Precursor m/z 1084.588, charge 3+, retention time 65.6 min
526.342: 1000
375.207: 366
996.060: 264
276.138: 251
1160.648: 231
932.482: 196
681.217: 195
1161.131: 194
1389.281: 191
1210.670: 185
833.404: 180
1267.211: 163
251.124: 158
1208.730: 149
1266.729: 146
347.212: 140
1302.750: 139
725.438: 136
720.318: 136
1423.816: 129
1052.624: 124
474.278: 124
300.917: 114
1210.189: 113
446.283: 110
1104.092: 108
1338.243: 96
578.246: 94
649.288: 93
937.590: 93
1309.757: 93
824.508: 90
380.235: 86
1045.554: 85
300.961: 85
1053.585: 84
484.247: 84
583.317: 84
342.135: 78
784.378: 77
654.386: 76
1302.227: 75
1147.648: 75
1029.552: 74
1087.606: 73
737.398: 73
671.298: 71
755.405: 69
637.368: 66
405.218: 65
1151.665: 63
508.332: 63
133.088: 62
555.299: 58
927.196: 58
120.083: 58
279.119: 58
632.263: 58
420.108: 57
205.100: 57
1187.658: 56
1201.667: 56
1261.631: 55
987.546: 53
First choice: MFGGGQAALVLTDPEDLLNTGVDIVAQPPGKK - 0.99
Share of listed intensity explained: 56%
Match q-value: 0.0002
Source protein: Chromosome partition protein Smc (smc, A0A2X0QQ28)
Location: 1051-1082
Measured neutral mass: 3250.742 Da
Fragment matches:
526.342: 1000 y5
375.207: 366 ?
996.060: 264 y19++
276.138: 251 ?
1160.648: 231 y22++
932.482: 196 b10
681.217: 195 ?
1161.131: 194 ?
1389.281: 191 ?
1210.670: 185 ?
833.404: 180 b9
1267.211: 163 ?
251.124: 158 a2
1208.730: 149 y12
1266.729: 146 y24++
347.212: 140 ?
1302.750: 139 ?
725.438: 136 y7
720.318: 136 b8
1423.816: 129 y14
1052.624: 124 y10
474.278: 124 ?
300.917: 114 ?
1210.189: 113 y23++
446.283: 110 ?
1104.092: 108 y21++
1338.243: 96 ?
578.246: 94 b6
649.288: 93 b7
937.590: 93 y9
1309.757: 93 y13
824.508: 90 y8
380.235: 86 internal-PPGK
1045.554: 85 b11
300.961: 85 ?
1053.585: 84 y20++
484.247: 84 ?
583.317: 84 ?
342.135: 78 internal-DPE
784.378: 77 ?
654.386: 76 y6
1302.227: 75 y25++
1147.648: 75 ?
1029.552: 74 ?
1087.606: 73 ?
737.398: 73 ?
671.298: 71 ?
755.405: 69 ?
637.368: 66 y6-NH3
405.218: 65 ?
1151.665: 63 ?
508.332: 63 ?
133.088: 62 ?
555.299: 58 ?
927.196: 58 ?
120.083: 58 Imm-F
279.119: 58 b2
632.263: 58 b7-NH3
420.108: 57 ?
205.100: 57 internal-FG
1187.658: 56 ?
1201.667: 56 y23-NH3++
1261.631: 55 b13
987.546: 53 y19-NH3++

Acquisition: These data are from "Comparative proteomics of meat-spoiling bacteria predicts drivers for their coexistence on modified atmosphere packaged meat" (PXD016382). Recorded for this sample: material: bacterial cells; medium: meat simulation medium; time: exponential growth phase. Digest: trypsin. Fragment spectra were generated by HCD and measured on Q Exactive HF-X.